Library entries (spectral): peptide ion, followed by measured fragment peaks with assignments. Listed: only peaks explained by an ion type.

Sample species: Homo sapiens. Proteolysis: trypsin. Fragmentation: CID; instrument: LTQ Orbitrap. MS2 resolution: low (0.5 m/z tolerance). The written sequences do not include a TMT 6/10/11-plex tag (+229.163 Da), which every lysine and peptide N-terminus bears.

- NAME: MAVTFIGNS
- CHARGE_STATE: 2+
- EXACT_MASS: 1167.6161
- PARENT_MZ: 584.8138
Mass | rel_int | annotation
---: | ---: | ---:
390.19 | 3 | y4+
537.27 | 2 | y5+
575.98 | 100 | precursor-H2O++
632.17 | 4 | b4+
779.23 | 5 | b5+
780.37 | 1 | b5+ isotope
892.60 | 11 | b6+
949.42 | 2 | b7+
Match confidence: near certain, 99%

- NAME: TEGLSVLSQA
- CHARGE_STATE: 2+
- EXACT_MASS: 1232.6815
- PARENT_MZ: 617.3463
Mass | rel_int | annotation
---: | ---: | ---:
200.04 | 6 | y2-H2O+
218.12 | 9 | y2+
288.07 | 10 | y3-NH3+
305.07 | 25 | y3+
401.14 | 5 | y4-NH3+
418.13 | 26 | y4+
419.15 | 3 | y4+ isotope
460.18 | 3 | b2+
517.26 | 12 | b3+ or y5+
604.40 | 12 | y6+
608.44 | 61 | precursor-H2O++
630.26 | 20 | b4+
631.40 | 2 | b4+ isotope
717.37 | 13 | y7+ or b5+
798.34 | 3 | b6-H2O+
816.37 | 81 | b6+
817.45 | 18 | b6+ isotope
929.41 | 100 | b7+
930.54 | 15 | b7+ isotope
1016.43 | 38 | b8+
1017.37 | 11 | b8+ isotope
Match confidence: near certain, 99%